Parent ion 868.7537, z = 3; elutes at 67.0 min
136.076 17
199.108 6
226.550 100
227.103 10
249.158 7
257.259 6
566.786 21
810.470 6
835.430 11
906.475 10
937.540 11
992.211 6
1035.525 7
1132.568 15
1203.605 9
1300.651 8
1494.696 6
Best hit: VKEFYSYC(cam)GGLPAPEASGNPLGYK
Match confidence: 0.90
Mods: carbamidomethylation on C8; Elemental formula: C119H174N28O36S; Monoisotopic mass: 2603.2366 Da; Explained intensity: 38%; Bonds covered: 6 of 23; Observed mass: 2603.239 Da; Order taken from the database: V1-L11, S17-K24
Fragment assignments: 566.786 is y11++, 136.076 is Imm-Y, 1132.568 is y11, 835.430 is y8, 906.475 is y9, 1203.605 is y12, 1300.651 is y13, 1035.525 is y10

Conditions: The sample analysed here came from Fomitopsis pinicola. Cleavage enzyme: trypsin. The measurements were made on Orbitrap Exploris 480.